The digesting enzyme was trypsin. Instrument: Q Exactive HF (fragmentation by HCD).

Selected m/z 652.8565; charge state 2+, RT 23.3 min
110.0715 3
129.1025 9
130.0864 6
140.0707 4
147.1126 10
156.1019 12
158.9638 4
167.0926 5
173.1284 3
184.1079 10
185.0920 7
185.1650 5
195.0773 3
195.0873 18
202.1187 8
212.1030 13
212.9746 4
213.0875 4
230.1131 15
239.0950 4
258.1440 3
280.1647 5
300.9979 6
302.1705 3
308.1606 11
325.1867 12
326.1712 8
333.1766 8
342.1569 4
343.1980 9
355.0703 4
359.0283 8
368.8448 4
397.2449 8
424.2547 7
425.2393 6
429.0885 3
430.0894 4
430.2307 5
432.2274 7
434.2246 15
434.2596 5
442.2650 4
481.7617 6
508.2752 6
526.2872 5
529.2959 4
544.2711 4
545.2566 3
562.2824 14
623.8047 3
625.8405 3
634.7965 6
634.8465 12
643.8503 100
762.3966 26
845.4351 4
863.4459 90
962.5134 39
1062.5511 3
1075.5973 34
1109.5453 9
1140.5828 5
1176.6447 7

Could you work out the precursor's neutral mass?
Result 1303.698 Da; calc: (m/z − 1.00728) × 2.

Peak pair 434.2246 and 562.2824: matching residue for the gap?
The residue matching the gap of 128.0578 is glutamine (Q), residue mass 128.0586.

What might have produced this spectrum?
* QTLVTK[+72.0211]QTGEK | fairly high

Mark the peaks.
129.1025 y_1-18, 130.0864 y_1-17, 147.1126 y_1, 202.1187 a_2, 212.1030 b_2-18, 213.0875 b_2-17, 230.1131 b_2, 258.1440 y_2-18, 302.1705 int TK[+72.0211], 325.1867 b_3-18, 326.1712 b_3-17, 333.1766 y_3, 343.1980 b_3, 424.2547 b_4-18, 425.2393 b_4-17, 430.2307 int TK[+72.0211]Q, 432.2274 y_7^2+, 434.2246 y_4, 442.2650 b_4, 481.7617 y_8^2+, 526.2872 b_5-17, 529.2959 y_9-18^2+, 544.2711 y_5-18, 545.2566 y_5-17, 562.2824 y_5, 643.8503 parent-18^2+, 762.3966 y_6, 845.4351 y_7-18, 863.4459 y_7, 962.5134 y_8, 1075.5973 y_9, 1140.5828 b_10-18, 1176.6447 y_10

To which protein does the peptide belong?
Succinate--CoA ligase [ADP-forming] subunit beta, mitochondrial (LOC113205147, A0A6J1SCT2, Frankliniella occidentalis), residues 125 to 135; the same sequence is also encoded elsewhere (other genes: 1).

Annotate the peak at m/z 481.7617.
The peak at m/z 481.7617 is y_8^2+: the last 8 residues (VTKQTGEK), charge 2+.

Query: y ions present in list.
y1, y3, y4, y5, y6, y7, y8, y9 and y10.